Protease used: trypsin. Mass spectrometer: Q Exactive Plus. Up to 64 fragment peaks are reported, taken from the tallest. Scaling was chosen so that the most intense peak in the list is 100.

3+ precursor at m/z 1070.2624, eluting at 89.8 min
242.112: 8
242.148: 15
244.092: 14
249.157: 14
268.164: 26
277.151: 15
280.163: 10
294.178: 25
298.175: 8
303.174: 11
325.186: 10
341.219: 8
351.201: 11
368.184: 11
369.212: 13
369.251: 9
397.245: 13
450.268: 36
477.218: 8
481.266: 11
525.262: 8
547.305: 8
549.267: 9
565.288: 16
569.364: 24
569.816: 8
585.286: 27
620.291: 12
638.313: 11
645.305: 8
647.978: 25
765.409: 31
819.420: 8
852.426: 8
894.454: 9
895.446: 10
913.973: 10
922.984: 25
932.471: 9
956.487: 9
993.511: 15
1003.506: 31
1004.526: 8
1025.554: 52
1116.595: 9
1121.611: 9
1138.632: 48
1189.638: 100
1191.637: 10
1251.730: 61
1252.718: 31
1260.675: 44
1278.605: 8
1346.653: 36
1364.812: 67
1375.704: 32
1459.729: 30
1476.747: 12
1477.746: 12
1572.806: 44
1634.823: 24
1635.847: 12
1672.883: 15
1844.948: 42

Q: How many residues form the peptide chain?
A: Its length is 30 residues.

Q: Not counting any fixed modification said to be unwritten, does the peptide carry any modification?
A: No, there is none to report.

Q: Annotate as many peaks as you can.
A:
m/z 242.148: int(LQ)
m/z 244.092: int(QD)
m/z 268.164: int(PLG)
m/z 277.151: y2-NH3
m/z 294.178: y2
m/z 341.219: int(VLQ)
m/z 369.212: int(PLGT)
m/z 450.268: y4
m/z 565.288: y5
m/z 569.364: b5
m/z 569.816: b10++
m/z 585.286: int(PLGTTD)
m/z 765.409: y7
m/z 894.454: y8
m/z 913.973: y18-H2O++
m/z 922.984: y18++
m/z 993.511: y9
m/z 1025.554: b9
m/z 1121.611: b10-NH3
m/z 1138.632: b10
m/z 1189.638: y11
m/z 1251.730: b11
m/z 1260.675: y12
m/z 1364.812: b12
m/z 1375.704: y13
m/z 1459.729: y14-NH3
m/z 1476.747: y14
m/z 1477.746: y14 iso1
m/z 1634.823: y16
m/z 1844.948: y18

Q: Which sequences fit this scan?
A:
  KDLVLQDVNILLPLGTTDAPVVESIDGVFK	very strong

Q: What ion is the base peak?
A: m/z 1189.638 is assigned as y11, that is, the last 11 residues (PVVESIDGVFK), charge 1+.